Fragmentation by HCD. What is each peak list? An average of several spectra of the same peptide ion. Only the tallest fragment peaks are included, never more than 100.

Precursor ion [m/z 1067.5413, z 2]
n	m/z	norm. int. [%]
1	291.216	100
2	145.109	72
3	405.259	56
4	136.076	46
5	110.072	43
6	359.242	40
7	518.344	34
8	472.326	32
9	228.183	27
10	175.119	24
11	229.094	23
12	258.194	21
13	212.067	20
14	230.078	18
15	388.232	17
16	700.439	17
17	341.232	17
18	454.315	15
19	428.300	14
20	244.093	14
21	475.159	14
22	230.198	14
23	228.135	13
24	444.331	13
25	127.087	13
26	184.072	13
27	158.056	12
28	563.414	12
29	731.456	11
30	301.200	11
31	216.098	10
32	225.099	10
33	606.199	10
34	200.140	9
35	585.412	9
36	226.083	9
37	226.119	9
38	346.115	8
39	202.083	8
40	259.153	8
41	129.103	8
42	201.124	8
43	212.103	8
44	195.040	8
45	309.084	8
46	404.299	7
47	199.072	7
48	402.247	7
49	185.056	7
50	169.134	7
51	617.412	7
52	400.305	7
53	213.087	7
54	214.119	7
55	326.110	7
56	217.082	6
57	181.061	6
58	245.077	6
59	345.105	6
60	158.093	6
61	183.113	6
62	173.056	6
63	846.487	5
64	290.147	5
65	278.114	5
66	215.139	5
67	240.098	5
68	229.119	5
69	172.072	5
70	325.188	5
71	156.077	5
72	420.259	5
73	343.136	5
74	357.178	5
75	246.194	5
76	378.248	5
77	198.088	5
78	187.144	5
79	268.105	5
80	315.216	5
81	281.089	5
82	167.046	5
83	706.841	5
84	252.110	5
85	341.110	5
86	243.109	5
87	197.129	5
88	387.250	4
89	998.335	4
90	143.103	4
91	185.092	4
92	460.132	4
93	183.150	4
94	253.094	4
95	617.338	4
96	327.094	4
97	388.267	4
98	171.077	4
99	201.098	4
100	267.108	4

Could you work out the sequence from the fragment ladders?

From precursor m/z 1067.5413 and charge 2+, the neutral mass comes to 2133.068 Da.

y ions, from the C-terminus, starting at water plus a proton (19.018):
y1 291.216: +272.198 = K(+144.10)
y2 405.259: +114.043 = N
y3 518.344: +113.085 = L/I
y4 617.412: +99.068 = V
y5 731.456: +114.044 = N
y6 846.487: +115.031 = D
MH+ - last y ion: 1287.59 = unidentified residues

b ladder (N-terminus first), start = proton (1.007):
b1 258.194: +257.187 = L/I with the terminal +144.10
b2 359.242: +101.048 = T
b3 472.326: +113.084 = L/I
b4 585.412: +113.086 = L/I
b5 700.439: +115.027 = D

b 700.439 plus y 846.487 differs from the neutral mass plus two protons by 588.16 = unidentified residues

So far the sequence reads [iTRAQ4plex]-LTLLD[588.16]DNVLNK[iTRAQ4plex], with masses in place of the unread parts. Read L as L or I.

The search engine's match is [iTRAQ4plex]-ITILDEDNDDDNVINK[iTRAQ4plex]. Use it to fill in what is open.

588.16 Da is EDNDD, whose residues add up to 588.166.
The peptide's calculated mass is 2133.068 Da.

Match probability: 0.99
Fragment assignments: 145.11 [whole tag]; 230.20 [a1]; 258.19 [b1]; 291.22 [y1]; 341.23 [b2-H2O]; 345.11 [internal DND]; 359.24 [b2]; 387.25 [y2-H2O]; 388.23 [y2-NH3]; 405.26 [y2]; 444.33 [a3]; 454.32 [b3-H2O]; 460.13 [internal DNDD]; 472.33 [b3]; 518.34 [y3]; 585.41 [b4]; 617.41 [y4]; 700.44 [b5]; 731.46 [y5]; 846.49 [y6]